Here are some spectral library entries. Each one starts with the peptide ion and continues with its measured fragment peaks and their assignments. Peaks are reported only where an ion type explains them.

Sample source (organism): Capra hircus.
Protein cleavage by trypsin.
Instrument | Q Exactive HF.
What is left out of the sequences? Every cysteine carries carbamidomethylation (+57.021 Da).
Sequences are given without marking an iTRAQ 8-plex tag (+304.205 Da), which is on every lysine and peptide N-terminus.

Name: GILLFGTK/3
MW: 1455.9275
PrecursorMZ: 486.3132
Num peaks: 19
177.102 3 FG-28 internal
205.098 5 FG internal
276.684 2 y2^2
296.190 17 y3-18^2
305.209 8 tag ion
362.230 62 b1
369.725 3 y4-18^2
447.319 35 a2
451.314 26 y1
475.314 100 b2
552.363 8 y2
560.405 10 a3
588.398 86 b3
591.374 11 y3-18
609.384 25 y3
673.485 5 a4
701.482 19 b4
738.442 4 y4-18
756.451 9 y4
Confidence in the match: near certain

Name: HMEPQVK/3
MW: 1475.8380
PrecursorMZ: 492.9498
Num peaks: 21
101.071 9 imm Q
104.053 55 imm M
110.071 76 imm H
198.124 15 PQ-28 internal
221.637 91 b1^2
226.118 37 PQ internal
287.157 15 b2^2
305.208 22 tag ion
351.679 22 b3^2
400.206 12 b4^2
414.273 32 a1
442.267 100 b1
451.314 51 y1
545.312 8 a2
550.383 34 y2
573.308 18 b2
661.414 16 y3-17
674.355 7 a3
678.441 7 y3
702.351 20 b3
775.494 11 y4
Confidence in the match: near certain

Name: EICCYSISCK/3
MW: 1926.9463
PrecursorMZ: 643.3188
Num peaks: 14
133.043 57 imm C(cam)
136.076 91 imm Y
305.209 26 tag ion
406.258 11 a1
434.252 100 b1
451.315 51 y1
519.341 12 a2
547.336 52 b2
611.349 13 y2
698.376 38 y3
707.365 30 b3
811.467 10 y4
867.393 26 b4
1099.472 17 b6-18
Confidence in the match: near certain

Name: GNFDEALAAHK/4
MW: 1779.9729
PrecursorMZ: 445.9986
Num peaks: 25
102.055 27 imm E
110.071 72 imm H
157.133 17 AL-28 internal
185.128 24 AL internal
201.087 15 EA internal
209.103 10 AH internal
245.075 32 DE internal
256.165 14 ALA internal
263.101 8 FD internal
294.690 94 y2^2
305.209 16 tag ion
316.114 29 DEA internal
330.208 31 y3^2
362.230 64 b1
365.727 23 y4^2
422.271 15 y5^2
448.278 22 a2
451.314 81 y1
457.788 12 y6^2
476.273 100 b2
588.373 38 y2
659.411 20 y3
721.344 10 b4-17
730.445 16 y4
738.372 8 b4
Confidence in the match: near certain

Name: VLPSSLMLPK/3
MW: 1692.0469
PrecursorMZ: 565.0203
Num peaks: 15
104.053 47 imm M
274.688 41 y2^2
305.209 28 tag ion
376.284 8 a1
404.277 73 b1
451.314 51 y1
489.365 8 a2
517.362 100 b2
548.368 82 y2
770.468 38 b5-18
788.476 35 b5
873.566 11 a6
883.548 11 b6-18
901.560 23 b6
1032.603 8 b7
Confidence in the match: near certain

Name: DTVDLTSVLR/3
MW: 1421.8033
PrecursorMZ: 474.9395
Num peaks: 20
158.093 13 y1-17
173.128 7 TV-28 internal
175.119 54 y1
187.107 9 SV internal
201.123 29 TV internal
229.117 9 DL internal
271.176 24 y2-17
288.204 16 y2
387.271 12 y3
420.235 100 b1
493.288 16 a2
503.273 41 b2-18
521.283 60 b2
575.350 58 y5
620.350 9 b3
670.424 8 y6-18
688.434 23 y6
735.378 50 b4
785.454 9 y7-18
803.459 34 y7
Confidence in the match: near certain